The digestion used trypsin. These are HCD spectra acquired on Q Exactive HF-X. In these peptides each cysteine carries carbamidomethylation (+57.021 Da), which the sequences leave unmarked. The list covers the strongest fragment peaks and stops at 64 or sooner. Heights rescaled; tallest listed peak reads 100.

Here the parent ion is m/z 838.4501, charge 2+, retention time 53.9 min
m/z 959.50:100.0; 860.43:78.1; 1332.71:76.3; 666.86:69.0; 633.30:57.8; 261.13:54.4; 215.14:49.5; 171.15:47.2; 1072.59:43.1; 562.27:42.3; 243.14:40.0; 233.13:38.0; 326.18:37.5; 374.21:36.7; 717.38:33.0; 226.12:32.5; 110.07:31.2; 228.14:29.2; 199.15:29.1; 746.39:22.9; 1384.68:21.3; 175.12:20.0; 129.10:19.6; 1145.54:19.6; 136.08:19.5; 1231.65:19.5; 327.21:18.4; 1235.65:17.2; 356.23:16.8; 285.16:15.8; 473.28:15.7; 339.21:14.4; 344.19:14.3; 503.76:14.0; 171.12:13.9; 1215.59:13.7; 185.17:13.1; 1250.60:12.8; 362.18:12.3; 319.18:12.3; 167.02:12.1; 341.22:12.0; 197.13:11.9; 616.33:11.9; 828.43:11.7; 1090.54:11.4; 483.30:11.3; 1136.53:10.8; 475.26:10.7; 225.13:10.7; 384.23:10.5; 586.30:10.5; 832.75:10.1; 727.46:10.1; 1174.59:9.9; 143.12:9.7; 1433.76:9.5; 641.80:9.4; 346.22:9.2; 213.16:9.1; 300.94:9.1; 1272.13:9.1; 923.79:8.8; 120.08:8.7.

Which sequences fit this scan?
EITPYIVNLAGGEGSR (high, 99%)

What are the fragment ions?
175.12 y1
319.18 y3
562.27 y6
633.30 y7
746.39 y8
860.43 y9
959.50 y10
1072.59 y11
1235.65 y12
1332.71 y13
666.86 y13^2
1433.76 y14
243.14 b2
344.19 b3
717.38 b6
225.13 b2-H2O
326.18 b3-H2O
586.30 b5-H2O
215.14 a2
185.17 int(IV-CO)
213.16 int(IV)
228.14 int(NL)
233.13 int(PY-CO)
261.13 int(PY)
327.21 int(IVN)
362.18 int(TPY)
374.21 int(PYI)
473.28 int(PYIV)
475.26 int(ITPY)
136.08 Y immonium

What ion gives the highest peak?
That peak, m/z 959.50, is y10: the last 10 residues (VNLAGGEGSR), charge 1+.

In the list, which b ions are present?
b2, b3 and b6.

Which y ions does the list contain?
y1, y3, y6, y7, y8, y9, y10, y11, y12, y13 and y14.

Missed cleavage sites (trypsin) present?
No missed cleavages.